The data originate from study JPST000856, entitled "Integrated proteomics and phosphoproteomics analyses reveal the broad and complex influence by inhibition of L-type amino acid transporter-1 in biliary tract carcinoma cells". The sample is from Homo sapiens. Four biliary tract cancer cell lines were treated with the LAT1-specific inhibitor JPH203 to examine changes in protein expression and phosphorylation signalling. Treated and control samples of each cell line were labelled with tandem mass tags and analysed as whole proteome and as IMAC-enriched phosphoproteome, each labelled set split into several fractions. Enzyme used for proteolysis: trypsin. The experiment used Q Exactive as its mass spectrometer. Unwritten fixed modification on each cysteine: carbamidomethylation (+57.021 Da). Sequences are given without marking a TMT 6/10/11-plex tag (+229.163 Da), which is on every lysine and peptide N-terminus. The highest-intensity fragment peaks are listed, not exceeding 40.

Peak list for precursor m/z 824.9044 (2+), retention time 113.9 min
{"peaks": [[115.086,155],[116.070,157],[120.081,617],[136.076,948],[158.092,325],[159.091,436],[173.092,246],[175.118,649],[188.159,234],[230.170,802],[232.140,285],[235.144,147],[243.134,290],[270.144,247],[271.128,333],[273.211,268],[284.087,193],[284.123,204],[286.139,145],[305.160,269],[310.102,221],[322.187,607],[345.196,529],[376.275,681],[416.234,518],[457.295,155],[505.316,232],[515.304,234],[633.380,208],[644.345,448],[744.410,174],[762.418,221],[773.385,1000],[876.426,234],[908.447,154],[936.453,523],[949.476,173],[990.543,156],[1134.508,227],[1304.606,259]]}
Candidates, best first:
1) N[+0.9840]AVEEYVYEFR, probability 99%
Mods: deamidation on N1; Precursor mass error: -2.5 ppm; Explained intensity: 59%; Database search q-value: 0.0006; From protein: Heat shock protein 105 kDa (HSPH1, Q92598); Protein positions: 636-646; Organism: Homo sapiens; Precursor neutral mass: 1647.794 Da
Annotated peaks:
ion	m/z
b5	773.385
imm. Y	136.076
whole tag	230.170
y1	175.118
imm. F	120.081
y2	322.187
b1	345.196
b6	936.453
b2	416.234
b4	644.345
y1-NH3	158.092
y2-NH3	305.160
y10	1304.606
b3	515.304
y6	876.426
y8	1134.508